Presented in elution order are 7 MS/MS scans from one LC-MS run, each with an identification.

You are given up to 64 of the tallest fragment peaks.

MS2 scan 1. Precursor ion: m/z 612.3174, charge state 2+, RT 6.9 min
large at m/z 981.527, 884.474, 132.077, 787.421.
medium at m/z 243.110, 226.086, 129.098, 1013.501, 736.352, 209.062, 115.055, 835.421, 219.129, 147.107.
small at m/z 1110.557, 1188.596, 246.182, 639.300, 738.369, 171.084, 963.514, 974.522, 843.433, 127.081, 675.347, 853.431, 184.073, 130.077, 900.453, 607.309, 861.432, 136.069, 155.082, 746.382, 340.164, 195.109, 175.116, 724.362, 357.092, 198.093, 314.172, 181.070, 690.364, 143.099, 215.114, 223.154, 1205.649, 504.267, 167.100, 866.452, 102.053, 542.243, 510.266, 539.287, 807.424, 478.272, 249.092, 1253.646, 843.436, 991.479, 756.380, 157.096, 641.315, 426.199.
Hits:
* NQPPPSVEEVK 0.99
Identified fragments: {"a2": 215.114, "b2-NH3": 226.086, "b2": 243.110, "y2": 246.182, "b3": 340.164, "y4": 504.267, "PSVEE internal": 542.243, "PPPSVE internal": 607.309, "PPSVEE internal": 639.300, "PSVEEV internal": 641.315, "y6": 690.364, "y7": 787.421, "y8": 884.474, "y9-H2O": 963.514, "y9": 981.527}

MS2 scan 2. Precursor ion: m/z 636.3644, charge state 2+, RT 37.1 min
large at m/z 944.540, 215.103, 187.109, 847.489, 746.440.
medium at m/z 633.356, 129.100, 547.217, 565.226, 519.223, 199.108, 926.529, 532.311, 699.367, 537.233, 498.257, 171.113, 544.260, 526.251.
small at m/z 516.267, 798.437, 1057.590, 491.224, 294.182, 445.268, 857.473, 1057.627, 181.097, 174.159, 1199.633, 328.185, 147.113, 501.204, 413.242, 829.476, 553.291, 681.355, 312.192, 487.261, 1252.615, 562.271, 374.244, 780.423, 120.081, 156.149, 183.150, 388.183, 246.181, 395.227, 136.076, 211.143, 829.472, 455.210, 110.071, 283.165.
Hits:
* DVLPTLTSAQVK 0.99
Identified fragments: {"y1-H2O": 129.100, "y1": 147.113, "PT-CO internal": 171.113, "PT-H2O internal": 181.097, "LP-CO internal": 183.150, "a2": 187.109, "PT internal": 199.108, "LP internal": 211.143, "b2": 215.103, "y2": 246.181, "LPT-H2O internal": 294.182, "LPT internal": 312.192, "b3": 328.185, "y3": 374.244, "TSAQ internal": 388.183, "PTLT internal": 413.242, "y5": 532.311, "y6": 633.356, "y7": 746.440, "y8-H2O": 829.476, "y8": 847.489, "y9-H2O": 926.529, "y9": 944.540, "y10": 1057.627}

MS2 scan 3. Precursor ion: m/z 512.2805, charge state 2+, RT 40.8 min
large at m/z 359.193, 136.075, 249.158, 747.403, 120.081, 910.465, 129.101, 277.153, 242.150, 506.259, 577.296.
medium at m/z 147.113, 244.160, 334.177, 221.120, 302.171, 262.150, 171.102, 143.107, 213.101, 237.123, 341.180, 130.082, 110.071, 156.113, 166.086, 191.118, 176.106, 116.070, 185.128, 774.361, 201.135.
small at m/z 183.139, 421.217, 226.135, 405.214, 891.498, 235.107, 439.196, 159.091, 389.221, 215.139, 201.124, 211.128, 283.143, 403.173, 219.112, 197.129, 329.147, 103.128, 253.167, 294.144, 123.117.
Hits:
* IYGIAFPDK 0.99
Identified fragments: {"imm(F)": 120.081, "y1-H2O": 129.101, "imm(Y)": 136.075, "y1": 147.113, "IA internal": 185.128, "AF-CO internal": 191.118, "AF internal": 219.112, "GIA internal": 242.150, "a2": 249.158, "b2": 277.153, "b3": 334.177, "y3-H2O": 341.180, "y3": 359.193, "GIAF internal": 389.221, "YGIA internal": 405.214, "y4": 506.259, "y5": 577.296, "y7": 747.403, "y8": 910.465}

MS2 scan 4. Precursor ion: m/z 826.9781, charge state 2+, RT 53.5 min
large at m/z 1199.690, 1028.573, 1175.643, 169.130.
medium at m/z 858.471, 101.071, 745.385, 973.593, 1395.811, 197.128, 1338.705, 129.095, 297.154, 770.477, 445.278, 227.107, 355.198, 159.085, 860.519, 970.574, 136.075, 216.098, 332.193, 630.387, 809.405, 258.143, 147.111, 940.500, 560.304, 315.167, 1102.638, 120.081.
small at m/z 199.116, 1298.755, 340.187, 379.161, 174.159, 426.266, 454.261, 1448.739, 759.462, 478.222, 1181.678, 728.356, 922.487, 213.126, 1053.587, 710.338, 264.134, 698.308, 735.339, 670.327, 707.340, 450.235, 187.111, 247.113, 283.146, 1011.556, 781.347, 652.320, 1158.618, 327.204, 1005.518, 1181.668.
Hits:
* TGVPVPELTEGTVLIK 0.99
Identified fragments: {"y1": 147.111, "b3": 258.143, "a4": 327.204, "PEL internal": 340.187, "b4": 355.198, "b5": 454.261, "y7": 759.462, "y9": 973.593, "b10-H2O": 1005.518, "y10": 1102.638, "y11-H2O": 1181.678, "y11": 1199.690, "y12": 1298.755, "y13": 1395.811}
Probably mixed in: VSQYFGLLNADLGQK (2+, m/z 826.94): b3 315.167, y3 332.193, y4 445.278, y5 560.304, y7 745.385, y8 858.471, y10 1028.573, y11 1175.643, y12 1338.705

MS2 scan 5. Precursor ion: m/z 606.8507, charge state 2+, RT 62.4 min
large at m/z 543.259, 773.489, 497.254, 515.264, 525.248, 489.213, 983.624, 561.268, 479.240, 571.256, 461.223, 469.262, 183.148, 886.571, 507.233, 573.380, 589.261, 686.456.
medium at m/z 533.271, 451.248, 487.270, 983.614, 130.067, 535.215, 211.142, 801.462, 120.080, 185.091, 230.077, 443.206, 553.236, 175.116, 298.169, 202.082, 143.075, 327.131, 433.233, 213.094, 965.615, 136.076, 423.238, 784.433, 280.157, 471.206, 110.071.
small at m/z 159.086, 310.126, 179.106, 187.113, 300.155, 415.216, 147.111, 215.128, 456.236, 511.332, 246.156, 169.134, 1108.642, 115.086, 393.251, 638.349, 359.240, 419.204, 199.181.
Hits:
* NDPLSLLTLAR 0.99
Identified fragments: {"a2": 202.082, "b2": 230.077, "y2": 246.156, "b3": 327.131, "y3": 359.240, "y6": 686.456, "y7": 773.489, "y8": 886.571, "y9-H2O": 965.615, "y9": 983.624}

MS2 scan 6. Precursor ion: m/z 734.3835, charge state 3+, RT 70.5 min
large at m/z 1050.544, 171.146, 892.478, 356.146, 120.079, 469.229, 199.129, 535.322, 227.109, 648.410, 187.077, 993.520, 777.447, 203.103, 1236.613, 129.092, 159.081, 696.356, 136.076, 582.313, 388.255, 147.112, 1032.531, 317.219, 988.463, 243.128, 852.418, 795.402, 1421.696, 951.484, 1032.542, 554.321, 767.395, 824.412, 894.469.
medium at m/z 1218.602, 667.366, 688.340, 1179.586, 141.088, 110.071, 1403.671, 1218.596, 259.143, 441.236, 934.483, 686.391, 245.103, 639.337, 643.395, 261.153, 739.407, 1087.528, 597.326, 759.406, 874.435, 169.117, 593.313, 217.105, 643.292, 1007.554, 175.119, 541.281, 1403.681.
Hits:
* VVPEELLGGAGEGTDELFAGLK 0.99
Identified fragments: {"imm(F)": 120.079, "y1": 147.112, "y3": 317.219, "PEE internal": 356.146, "y4": 388.255, "PEEL internal": 469.229, "y5": 535.322, "PEELL internal": 582.313, "PEELLG internal": 639.337, "y6": 648.410, "b6": 667.366, "y7": 777.447, "y8": 892.478, "y9": 993.520, "y10-H2O": 1032.531, "y10": 1050.544, "y11": 1179.586, "y12-H2O": 1218.602, "y12": 1236.613, "y15-H2O": 1403.681, "y15": 1421.696}

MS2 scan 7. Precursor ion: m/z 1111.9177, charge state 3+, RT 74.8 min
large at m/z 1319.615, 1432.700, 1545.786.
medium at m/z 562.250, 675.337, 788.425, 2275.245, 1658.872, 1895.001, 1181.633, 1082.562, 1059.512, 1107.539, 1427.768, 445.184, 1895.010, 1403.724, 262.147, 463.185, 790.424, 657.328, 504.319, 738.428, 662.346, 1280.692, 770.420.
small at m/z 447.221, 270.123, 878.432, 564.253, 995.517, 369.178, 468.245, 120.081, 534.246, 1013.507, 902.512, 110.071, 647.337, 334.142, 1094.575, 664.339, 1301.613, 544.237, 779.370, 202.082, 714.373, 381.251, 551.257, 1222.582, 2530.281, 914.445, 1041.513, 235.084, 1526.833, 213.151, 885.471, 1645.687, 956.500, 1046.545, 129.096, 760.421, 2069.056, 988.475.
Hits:
* IVFQGEADQAPGIIPGDVVFVVSEQPHPLFK 0.90
Identified fragments: {"imm(H)": 110.071, "imm(F)": 120.081, "PGDV internal": 369.178, "PGII internal": 381.251, "PGDVV internal": 468.245, "y4": 504.319, "b6-NH3": 657.328, "y6": 738.428, "b9": 988.475, "b10-H2O": 1041.513, "b10": 1059.512, "y9": 1082.562, "y10": 1181.633, "y11": 1280.692, "y12": 1427.768, "y13": 1526.833, "y17": 1895.010, "y21": 2275.245}

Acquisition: Enzyme: trypsin.